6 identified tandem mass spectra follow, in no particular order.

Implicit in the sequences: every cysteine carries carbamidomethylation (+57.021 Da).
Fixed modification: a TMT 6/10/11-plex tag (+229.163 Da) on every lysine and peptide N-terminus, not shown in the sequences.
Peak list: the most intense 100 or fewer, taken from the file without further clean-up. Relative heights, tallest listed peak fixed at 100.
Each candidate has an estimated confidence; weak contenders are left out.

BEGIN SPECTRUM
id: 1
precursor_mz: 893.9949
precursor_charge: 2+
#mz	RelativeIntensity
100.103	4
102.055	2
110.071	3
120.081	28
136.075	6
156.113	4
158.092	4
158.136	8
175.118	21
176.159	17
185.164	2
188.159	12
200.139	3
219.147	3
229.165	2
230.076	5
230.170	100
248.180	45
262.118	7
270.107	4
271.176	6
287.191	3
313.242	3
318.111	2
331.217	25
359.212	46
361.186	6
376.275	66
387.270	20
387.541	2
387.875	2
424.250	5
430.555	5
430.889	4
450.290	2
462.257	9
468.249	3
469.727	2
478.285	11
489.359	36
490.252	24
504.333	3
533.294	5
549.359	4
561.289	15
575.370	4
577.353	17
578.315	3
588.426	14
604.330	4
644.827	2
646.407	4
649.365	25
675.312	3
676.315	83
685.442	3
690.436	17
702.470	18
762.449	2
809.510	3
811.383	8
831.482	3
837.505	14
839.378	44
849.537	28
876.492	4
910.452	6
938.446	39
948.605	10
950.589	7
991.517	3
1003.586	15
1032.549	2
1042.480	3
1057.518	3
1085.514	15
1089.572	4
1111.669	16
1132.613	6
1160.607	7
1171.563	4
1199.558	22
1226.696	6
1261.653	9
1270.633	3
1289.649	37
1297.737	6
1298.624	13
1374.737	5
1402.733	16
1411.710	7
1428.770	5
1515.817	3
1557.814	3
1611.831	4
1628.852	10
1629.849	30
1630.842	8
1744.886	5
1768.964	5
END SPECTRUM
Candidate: EMADYVFNVLK
Conf.: confident
Also possible: -
Formula: C77[13C]8H133N15[15N]2O22S; Monoisotopic mass: 1785.9741 Da; Mass error: +0.6 ppm; Share of listed intensity explained: 61%; Observed mass: 1785.975 Da
Marked peaks: 376.275 y1, 489.359 y2, 588.426 y3, 702.470 y4, 849.537 y5, 948.605 y6, 1111.669 y7, 1226.696 y8, 1297.737 y9, 649.365 y9++, 1428.770 y10, 359.212 b1, 490.252 b2, 561.289 b3, 676.315 b4, 839.378 b5, 938.446 b6, 1085.514 b7, 1199.558 b8, 1298.624 b9, 1411.710 b10, 685.442 y4-NH3, 331.217 a1, 462.257 a2, 533.294 a3, 811.383 a5, 910.452 a6, 1057.518 a7, 1171.563 a8, 1270.633 a9, 262.118 int. FN, 318.111 int. MAD, 361.186 int. VFN, 102.055 imm. E, 120.081 imm. F, 136.075 imm. Y, 230.170 intact tag

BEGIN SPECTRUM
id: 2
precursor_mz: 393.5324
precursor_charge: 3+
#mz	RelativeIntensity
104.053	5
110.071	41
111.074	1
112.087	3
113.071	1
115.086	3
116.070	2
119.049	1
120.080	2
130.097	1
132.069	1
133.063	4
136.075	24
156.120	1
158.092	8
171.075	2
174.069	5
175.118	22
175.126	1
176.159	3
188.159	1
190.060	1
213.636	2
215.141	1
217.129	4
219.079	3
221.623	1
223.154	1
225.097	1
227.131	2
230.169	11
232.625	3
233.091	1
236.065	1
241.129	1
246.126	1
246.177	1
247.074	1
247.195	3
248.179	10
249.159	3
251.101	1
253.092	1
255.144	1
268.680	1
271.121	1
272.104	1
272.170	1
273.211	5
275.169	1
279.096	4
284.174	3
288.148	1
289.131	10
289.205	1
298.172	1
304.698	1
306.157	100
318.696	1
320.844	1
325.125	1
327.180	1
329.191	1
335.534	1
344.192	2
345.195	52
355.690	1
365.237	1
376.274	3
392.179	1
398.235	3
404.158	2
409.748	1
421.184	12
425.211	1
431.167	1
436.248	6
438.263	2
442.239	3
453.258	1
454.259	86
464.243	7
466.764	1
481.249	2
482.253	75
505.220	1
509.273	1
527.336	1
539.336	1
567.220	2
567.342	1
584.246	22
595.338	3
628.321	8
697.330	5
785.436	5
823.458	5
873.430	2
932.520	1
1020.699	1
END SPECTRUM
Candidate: DHIYDMR
Conf.: confident
Also possible: -
Formula: C48[13C]4H80N13[15N]O15S; Monoisotopic mass: 1177.5753 Da; Mass error: +0.1 ppm; Share of listed intensity explained: 80%; Protein: ENTH domain-containing protein (NEMVEDRAFT_v1g82777, A7RIC8); Observed mass: 1177.575 Da
Marked peaks: 175.118 y1, 306.157 y2, 421.184 y3, 584.246 y4, 697.330 y5, 345.195 b1, 482.253 b2, 595.338 b3, 298.172 b3++, 873.430 b5, 158.092 y1-NH3, 288.148 y2-H2O, 289.131 y2-NH3, 404.158 y3-NH3, 567.220 y4-NH3, 464.243 b2-H2O, 232.625 b2-H2O++, 454.259 a2, 567.342 a3, 219.079 int. DM-CO, 247.074 int. DM, 251.101 int. YD-CO, 279.096 int. YD, 392.179 int. IYD, 104.053 imm. M, 110.071 imm. H, 112.087 imm. R-NH3, 136.075 imm. Y, 230.169 intact tag, 111.074 imm. H M+1

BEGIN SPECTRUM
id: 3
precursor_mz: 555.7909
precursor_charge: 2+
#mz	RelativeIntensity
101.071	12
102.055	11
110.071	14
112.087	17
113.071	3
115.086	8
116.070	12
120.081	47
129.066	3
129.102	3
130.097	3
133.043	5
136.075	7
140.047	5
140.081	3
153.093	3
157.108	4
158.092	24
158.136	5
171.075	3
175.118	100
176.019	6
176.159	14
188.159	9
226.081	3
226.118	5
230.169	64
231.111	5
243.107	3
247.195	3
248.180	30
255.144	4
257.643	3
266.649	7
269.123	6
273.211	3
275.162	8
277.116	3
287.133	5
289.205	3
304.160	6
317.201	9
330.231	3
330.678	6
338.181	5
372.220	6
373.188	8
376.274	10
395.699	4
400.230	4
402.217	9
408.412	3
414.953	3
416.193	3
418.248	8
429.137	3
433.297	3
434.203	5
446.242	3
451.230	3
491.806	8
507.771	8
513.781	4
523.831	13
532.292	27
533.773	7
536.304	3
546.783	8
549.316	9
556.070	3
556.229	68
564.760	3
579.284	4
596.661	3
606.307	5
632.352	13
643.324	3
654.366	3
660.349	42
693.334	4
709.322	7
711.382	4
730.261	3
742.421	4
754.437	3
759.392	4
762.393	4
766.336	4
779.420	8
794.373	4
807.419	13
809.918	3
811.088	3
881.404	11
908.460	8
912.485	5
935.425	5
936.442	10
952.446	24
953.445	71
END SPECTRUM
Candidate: STNQFER
Conf.: confident
Also possible: -
Formula: C44[13C]4H76N13[15N]O16; Monoisotopic mass: 1109.5668 Da; Mass error: +0.4 ppm; Share of listed intensity explained: 44%; Protein: SH3 domain-binding protein 5-like protein (NEMVEDRAFT_v1g66580, A7RGF2); Observed mass: 1109.567 Da
Marked peaks: 175.118 y1, 304.160 y2, 451.230 y3, 579.284 y4, 693.334 y5, 794.373 y6, 317.201 b1, 418.248 b2, 532.292 b3, 660.349 b4, 807.419 b5, 157.108 y1-H2O, 158.092 y1-NH3, 287.133 y2-NH3, 434.203 y3-NH3, 643.324 b4-NH3, 289.205 a1, 632.352 a4, 779.420 a5, 546.783 precursor-H2O++, 101.071 imm. Q, 102.055 imm. E, 112.087 imm. R-NH3, 120.081 imm. F, 230.169 intact tag

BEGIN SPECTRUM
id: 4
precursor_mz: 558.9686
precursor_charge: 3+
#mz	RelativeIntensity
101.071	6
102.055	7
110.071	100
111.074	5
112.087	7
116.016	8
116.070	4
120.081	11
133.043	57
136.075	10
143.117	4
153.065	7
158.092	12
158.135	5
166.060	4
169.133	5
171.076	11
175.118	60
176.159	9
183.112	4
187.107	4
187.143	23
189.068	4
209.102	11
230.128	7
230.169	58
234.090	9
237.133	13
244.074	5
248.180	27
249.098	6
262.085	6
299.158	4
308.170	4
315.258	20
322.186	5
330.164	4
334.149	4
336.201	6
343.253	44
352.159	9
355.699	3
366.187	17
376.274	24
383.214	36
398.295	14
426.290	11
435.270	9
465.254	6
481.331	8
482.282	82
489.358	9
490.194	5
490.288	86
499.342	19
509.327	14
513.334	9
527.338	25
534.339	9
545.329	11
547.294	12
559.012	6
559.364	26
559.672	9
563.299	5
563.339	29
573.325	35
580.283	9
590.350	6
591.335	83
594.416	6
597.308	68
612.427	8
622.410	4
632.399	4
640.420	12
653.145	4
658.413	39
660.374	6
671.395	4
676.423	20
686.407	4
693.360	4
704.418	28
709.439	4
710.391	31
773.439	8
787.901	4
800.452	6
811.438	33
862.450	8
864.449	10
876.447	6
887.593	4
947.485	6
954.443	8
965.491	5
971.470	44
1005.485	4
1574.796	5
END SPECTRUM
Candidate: IM[Oxidation]TICTIDVHAR
Conf.: confident
Also possible: -
Formula: C68[13C]4H124N19[15N]O21S2; Monoisotopic mass: 1673.8796 Da; Mass error: +2.6 ppm; Share of listed intensity explained: 70%; Protein: AAA+ ATPase domain-containing protein (NEMVEDRAFT_v1g159788, A7RKK0); Observed mass: 1673.884 Da
Marked peaks: 175.118 y1, 383.214 y3, 482.282 y4, 597.308 y5, 299.158 y5++, 710.391 y6, 355.699 y6++, 811.438 y7, 971.470 y8, 343.253 b1, 490.288 b2, 591.335 b3, 704.418 b4, 864.449 b5, 965.491 b6, 158.092 y1-NH3, 366.187 y3-NH3, 465.254 y4-NH3, 580.283 y5-NH3, 693.360 y6-NH3, 954.443 y8-NH3, 426.290 b2-CH4SO, 527.338 b3-CH4SO, 573.325 b3-H2O, 640.420 b4-CH4SO, 686.407 b4-H2O, 800.452 b5-CH4SO, 947.485 b6-H2O, 315.258 a1, 563.339 a3, 676.423 a4, 209.102 int. HA, 234.090 int. CT-CO, 237.133 int. VH, 244.074 int. CT-H2O, 262.085 int. CT, 308.170 int. VHA, 330.164 int. TID, 352.159 int. DVH, 490.194 int. CTID, 110.071 imm. H, 112.087 imm. R-NH3, 133.043 imm. C(cam), 230.169 intact tag, 111.074 imm. H M+1

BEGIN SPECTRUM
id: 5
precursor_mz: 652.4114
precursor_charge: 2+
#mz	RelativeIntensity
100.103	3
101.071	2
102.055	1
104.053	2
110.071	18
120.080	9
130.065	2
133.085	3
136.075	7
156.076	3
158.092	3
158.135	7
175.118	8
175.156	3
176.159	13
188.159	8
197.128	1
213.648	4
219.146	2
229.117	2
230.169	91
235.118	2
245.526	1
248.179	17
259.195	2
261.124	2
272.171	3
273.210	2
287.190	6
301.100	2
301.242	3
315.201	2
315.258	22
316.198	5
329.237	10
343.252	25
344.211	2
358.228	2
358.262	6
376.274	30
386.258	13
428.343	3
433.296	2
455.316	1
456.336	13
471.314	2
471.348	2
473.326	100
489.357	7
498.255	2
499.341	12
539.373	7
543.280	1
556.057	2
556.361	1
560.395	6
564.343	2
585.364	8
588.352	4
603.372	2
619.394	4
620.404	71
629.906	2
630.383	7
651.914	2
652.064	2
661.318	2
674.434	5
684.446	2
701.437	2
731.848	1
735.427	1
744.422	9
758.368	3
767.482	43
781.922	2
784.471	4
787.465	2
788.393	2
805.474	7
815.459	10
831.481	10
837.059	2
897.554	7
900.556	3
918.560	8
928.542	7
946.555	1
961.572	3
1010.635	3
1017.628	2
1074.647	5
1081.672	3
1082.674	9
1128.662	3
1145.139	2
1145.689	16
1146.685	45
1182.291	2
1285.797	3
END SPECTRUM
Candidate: GVLMNALK
Conf.: confident
Also possible: -
Formula: C53[13C]8H108N12[15N]2O14S; Monoisotopic mass: 1302.8099 Da; Mass error: -1.3 ppm; Share of listed intensity explained: 28%; Protein: Transmembrane protein 214 (NEMVEDRAFT_v1g244785, A7SEU8); Observed mass: 1302.808 Da
Marked peaks: 376.274 y1, 489.357 y2, 560.395 y3, 674.434 y4, 805.474 y5, 918.560 y6, 1017.628 y7, 287.190 b1, 386.258 b2, 499.341 b3, 630.383 b4, 744.422 b5, 815.459 b6, 928.542 b7, 259.195 a1, 358.262 a2, 471.348 a3, 787.465 a6, 104.053 imm. M, 230.169 intact tag

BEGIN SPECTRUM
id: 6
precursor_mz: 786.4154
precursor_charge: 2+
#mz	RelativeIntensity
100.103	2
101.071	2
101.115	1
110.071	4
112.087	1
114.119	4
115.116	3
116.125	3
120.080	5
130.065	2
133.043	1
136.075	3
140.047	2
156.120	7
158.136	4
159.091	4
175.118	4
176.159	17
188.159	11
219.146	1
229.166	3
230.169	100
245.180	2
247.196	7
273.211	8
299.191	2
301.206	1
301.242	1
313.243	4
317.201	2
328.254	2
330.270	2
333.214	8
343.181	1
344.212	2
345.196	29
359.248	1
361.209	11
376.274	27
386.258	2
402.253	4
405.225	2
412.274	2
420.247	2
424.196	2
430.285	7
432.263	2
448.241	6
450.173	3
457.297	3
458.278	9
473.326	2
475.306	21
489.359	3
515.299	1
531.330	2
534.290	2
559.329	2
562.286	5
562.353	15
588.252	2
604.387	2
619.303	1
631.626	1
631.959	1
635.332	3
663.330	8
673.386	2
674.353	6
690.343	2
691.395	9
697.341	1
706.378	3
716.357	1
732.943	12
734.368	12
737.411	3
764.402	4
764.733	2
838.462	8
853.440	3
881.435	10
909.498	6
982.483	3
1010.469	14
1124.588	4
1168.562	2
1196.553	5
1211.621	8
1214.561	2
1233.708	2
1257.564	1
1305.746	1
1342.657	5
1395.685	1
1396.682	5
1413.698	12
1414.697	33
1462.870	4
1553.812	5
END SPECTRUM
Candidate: MSNTAFEWK
Conf.: confident
Also possible: -
Formula: C66[13C]8H112N14[15N]2O19S; Monoisotopic mass: 1570.8219 Da; Mass error: -3.6 ppm; Share of listed intensity explained: 47%; Protein: Uncharacterized protein (NEMVEDRAFT_v1g242599, A7S3G5); Observed mass: 1570.816 Da
Marked peaks: 376.274 y1, 562.353 y2, 691.395 y3, 838.462 y4, 909.498 y5, 1124.588 y7, 1211.621 y8, 361.209 b1, 448.241 b2, 562.286 b3, 663.330 b4, 734.368 b5, 881.435 b6, 1010.469 b7, 1196.553 b8, 359.248 y1-NH3, 673.386 y3-H2O, 716.357 b5-H2O, 333.214 a1, 420.247 a2, 534.290 a3, 635.332 a4, 853.440 a6, 982.483 a7, 1168.562 a8, 120.080 imm. F, 159.091 imm. W, 230.169 intact tag

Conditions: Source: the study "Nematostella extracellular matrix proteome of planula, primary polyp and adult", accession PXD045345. Sample organism: Nematostella vectensis. The peptides come from proteins digested with trypsin. The mass spectrometer used for acquisition was Q Exactive.